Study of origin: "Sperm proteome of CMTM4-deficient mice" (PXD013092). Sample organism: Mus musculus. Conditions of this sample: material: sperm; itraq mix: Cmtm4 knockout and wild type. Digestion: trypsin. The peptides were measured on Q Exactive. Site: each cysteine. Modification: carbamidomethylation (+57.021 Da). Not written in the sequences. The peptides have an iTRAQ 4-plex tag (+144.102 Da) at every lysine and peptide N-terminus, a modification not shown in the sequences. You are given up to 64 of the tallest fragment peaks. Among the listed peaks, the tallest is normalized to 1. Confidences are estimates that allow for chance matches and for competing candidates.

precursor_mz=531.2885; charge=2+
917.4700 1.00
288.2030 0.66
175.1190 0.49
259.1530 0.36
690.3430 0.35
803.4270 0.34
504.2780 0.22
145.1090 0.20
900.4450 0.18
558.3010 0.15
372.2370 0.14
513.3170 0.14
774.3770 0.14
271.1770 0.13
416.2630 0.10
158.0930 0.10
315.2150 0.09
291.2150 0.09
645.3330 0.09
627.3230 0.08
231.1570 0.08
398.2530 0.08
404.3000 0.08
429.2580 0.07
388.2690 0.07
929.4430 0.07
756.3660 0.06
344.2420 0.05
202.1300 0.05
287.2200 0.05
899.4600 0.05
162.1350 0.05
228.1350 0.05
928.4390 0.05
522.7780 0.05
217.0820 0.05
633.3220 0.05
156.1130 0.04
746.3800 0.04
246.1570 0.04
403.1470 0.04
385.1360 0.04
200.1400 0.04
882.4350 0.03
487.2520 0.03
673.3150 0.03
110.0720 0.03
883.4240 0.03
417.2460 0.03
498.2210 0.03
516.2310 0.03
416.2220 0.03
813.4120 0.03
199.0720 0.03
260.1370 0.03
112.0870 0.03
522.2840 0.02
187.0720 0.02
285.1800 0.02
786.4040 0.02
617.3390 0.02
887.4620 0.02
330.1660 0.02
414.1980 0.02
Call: NLGESEIR
Reliability: 99%
Mods: only the fixed ones
Calculated monoisotopic mass: 1060.5635 Da
Precursor error: -1.0 ppm
Matched intensity: 62%
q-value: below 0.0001
Taxon: Mus musculus
Observed mass: 1060.562 Da
Residues the ladder does not order: none
Matched peaks: 288.2030 (y2) | 175.1190 (y1) | 259.1530 (b1) | 690.3430 (y6) | 803.4270 (y7) | 504.2780 (y4) | 145.1090 (whole tag) | 558.3010 (b4) | 372.2370 (b2) | 774.3770 (b6) | 271.1770 (y2-NH3) | 158.0930 (y1-NH3) | 645.3330 (b5) | 627.3230 (b5-H2O) | 231.1570 (a1) | 429.2580 (b3) | 756.3660 (b6-H2O) | 344.2420 (a2) | 522.7780 (precursor-NH3^2) | 217.0820 (internal ES) | 633.3220 (y5) | 746.3800 (a6) | 403.1470 (internal GESE) | 487.2520 (y4-NH3) | 673.3150 (y6-NH3) | 417.2460 (y3) | 199.0720 (internal ES-H2O) | 112.0870 (imm R-NH3) | 522.2840 (precursor-H2O^2) | 187.0720 (internal GE) | 786.4040 (y7-NH3) | 617.3390 (a5) | 887.4620 (b7) | 330.1660 (internal SEI)